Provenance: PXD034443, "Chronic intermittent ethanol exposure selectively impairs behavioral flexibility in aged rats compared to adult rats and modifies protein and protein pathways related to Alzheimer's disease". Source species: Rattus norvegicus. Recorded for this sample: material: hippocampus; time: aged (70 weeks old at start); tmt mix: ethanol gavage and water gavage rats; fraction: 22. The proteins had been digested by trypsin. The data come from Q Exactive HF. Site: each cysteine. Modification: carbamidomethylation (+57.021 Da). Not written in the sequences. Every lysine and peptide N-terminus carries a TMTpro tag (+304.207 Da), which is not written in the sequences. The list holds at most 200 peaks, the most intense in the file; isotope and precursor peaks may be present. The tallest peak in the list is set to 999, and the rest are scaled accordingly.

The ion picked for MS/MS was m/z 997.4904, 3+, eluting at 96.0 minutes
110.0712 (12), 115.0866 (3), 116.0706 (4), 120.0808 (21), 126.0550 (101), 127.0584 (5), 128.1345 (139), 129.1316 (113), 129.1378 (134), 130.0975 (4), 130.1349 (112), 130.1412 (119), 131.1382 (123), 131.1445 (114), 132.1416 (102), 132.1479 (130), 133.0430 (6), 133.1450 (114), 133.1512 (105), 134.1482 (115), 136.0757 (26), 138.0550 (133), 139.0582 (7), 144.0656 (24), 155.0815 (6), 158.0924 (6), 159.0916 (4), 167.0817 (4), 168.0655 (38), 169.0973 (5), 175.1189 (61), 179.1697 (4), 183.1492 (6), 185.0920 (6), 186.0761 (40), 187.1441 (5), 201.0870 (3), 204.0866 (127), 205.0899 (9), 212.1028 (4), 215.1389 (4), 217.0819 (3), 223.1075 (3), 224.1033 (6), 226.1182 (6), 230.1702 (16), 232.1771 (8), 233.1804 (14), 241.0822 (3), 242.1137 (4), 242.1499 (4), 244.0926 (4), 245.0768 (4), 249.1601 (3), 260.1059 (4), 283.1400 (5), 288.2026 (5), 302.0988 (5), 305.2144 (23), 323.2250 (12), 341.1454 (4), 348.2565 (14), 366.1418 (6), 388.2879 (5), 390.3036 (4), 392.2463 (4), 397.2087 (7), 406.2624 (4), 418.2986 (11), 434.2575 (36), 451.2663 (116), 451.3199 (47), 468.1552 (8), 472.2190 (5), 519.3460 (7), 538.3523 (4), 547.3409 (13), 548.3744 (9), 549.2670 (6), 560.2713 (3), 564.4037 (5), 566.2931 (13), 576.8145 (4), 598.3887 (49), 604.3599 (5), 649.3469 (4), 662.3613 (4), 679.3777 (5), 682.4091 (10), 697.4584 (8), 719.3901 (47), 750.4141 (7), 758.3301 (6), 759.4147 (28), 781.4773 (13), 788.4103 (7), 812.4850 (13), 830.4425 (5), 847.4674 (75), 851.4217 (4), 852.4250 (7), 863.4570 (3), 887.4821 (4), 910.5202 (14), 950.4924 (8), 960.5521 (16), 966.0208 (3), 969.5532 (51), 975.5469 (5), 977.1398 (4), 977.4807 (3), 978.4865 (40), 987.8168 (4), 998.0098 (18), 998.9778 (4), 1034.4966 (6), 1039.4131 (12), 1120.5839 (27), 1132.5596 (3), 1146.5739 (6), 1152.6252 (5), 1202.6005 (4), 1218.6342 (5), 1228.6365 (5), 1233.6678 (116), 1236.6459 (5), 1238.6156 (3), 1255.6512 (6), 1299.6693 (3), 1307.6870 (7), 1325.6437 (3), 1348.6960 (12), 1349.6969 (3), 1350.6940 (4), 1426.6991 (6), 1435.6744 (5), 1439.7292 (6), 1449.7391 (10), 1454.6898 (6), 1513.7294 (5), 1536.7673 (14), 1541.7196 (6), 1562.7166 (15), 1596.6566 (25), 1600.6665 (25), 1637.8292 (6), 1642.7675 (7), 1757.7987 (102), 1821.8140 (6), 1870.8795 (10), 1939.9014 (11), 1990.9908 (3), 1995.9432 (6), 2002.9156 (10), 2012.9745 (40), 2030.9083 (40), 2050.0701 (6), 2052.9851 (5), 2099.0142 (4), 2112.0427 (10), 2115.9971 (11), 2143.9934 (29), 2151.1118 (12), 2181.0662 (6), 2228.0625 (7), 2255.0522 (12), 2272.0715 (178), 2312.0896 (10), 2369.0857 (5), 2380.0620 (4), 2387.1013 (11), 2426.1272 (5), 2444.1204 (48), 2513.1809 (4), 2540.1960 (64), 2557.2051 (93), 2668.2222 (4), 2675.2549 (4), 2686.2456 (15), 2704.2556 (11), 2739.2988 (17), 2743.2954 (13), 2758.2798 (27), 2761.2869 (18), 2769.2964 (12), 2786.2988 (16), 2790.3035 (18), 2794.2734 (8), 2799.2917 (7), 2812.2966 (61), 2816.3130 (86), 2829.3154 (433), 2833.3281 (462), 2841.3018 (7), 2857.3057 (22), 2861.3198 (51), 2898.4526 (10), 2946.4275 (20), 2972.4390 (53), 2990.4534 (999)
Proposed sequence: not identified